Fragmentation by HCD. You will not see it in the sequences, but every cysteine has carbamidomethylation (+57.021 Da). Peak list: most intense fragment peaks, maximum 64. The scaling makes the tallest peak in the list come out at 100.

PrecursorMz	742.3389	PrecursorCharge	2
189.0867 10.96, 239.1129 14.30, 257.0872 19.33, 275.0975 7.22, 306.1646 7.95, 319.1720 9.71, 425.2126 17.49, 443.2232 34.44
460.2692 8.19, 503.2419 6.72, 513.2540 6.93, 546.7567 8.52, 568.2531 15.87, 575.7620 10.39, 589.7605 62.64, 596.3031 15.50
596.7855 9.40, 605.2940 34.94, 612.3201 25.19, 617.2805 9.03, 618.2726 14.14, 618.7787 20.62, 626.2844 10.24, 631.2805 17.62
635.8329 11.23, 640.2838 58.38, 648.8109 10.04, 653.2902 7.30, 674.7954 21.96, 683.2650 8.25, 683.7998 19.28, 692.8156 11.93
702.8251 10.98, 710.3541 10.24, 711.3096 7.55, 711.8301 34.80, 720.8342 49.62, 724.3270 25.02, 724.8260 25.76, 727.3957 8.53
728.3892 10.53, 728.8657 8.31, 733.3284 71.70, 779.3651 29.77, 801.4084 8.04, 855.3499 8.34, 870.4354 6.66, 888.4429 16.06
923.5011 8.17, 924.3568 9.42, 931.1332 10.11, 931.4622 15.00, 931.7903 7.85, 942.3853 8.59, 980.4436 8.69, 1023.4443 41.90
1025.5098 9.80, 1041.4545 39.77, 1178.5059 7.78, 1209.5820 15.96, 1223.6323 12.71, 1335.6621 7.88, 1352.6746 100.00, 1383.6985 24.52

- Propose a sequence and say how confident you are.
  (+43.01)-GSSPSHSATSVHTSV, 99%

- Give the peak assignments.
  y3+ 306.1646
y4+ 443.2232
y8+ 801.4084
y9+ 888.4429
y10++ 513.2540
y12+ 1209.5820
y12++ 605.2940
y13++ 648.8109
b3+ 275.0975
b7+ 683.2650
b9+ 855.3499
b10+ 942.3853
b11+ 1041.4545
b12+ 1178.5059
b12++ 589.7605
b13++ 640.2838
b14++ 683.7998
y4-H2O+ 425.2126
y9-H2O+ 870.4354
b3-H2O+ 257.0872
b11-H2O+ 1023.4443
b13-H2O++ 631.2805
b14-H2O++ 674.7954
precursor-H2O++ 733.3284
internal-TS 189.0867
internal-HT 239.1129

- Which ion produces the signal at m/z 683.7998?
  m/z 683.7998: b14++, the first 14 residues (GSSPSHSATSVHTS), charge 2+.

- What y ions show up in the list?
  y3, y4, y8, y9, y10, y12 and y13.

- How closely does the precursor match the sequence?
  The deviation from the calculated m/z of 742.3422 is -4.5 ppm.